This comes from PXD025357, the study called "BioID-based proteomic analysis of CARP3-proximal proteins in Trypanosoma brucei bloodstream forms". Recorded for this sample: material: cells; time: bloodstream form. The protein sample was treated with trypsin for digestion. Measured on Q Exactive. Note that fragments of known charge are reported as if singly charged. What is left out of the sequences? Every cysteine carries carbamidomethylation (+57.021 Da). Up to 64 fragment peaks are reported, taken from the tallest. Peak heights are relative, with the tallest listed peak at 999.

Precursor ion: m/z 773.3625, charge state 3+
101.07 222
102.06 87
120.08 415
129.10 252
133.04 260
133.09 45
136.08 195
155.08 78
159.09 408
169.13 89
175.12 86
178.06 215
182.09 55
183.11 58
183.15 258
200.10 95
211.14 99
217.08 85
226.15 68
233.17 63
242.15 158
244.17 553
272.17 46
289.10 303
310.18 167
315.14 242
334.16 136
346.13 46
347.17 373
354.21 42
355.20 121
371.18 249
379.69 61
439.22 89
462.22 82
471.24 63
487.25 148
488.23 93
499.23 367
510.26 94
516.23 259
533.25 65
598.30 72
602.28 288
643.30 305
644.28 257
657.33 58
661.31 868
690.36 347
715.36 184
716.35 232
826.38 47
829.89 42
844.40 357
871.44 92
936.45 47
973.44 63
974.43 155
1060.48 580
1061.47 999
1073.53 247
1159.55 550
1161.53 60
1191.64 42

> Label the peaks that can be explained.
244.17 (y2+) | 487.25 (y4+) | 602.28 (y5+) | 715.36 (y6+) | 844.40 (y7+) | 973.44 (y8+) | 1060.48 (y9+) | 200.10 (b2+) | 347.17 (b3+) | 533.25 (b4+) | 661.31 (b5+) | 871.44 (b7+) | 1159.55 (b9+) | 129.10 (y1-H2O+) | 226.15 (y2-H2O+) | 354.21 (y3-H2O+) | 355.20 (y3-NH3+) | 826.38 (y7-H2O+) | 182.09 (b2-H2O+) | 516.23 (b4-NH3+) | 643.30 (b5-H2O+) | 644.28 (b5-NH3+) | 101.07 (a1+) | 183.15 (internal PL-CO) | 211.14 (internal PL) | 217.08 (internal SE) | 289.10 (internal CQ) | 315.14 (internal WQ) | 334.16 (internal FW) | 371.18 (internal PLC) | 462.22 (internal FWQ) | 499.23 (internal QPLC) | 598.30 (internal PLCQV) | 102.06 (immonium E) | 120.08 (immonium F) | 133.04 (immonium C(cam)) | 159.09 (immonium W)

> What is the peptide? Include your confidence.
QAFWQPLCQVSEELDDQPK [99%]

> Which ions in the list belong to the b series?
b2, b3, b4, b5, b7 and b9.

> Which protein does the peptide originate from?
Variant surface glycoprotein MITAT 1.2 (P26332), residues 34 to 52.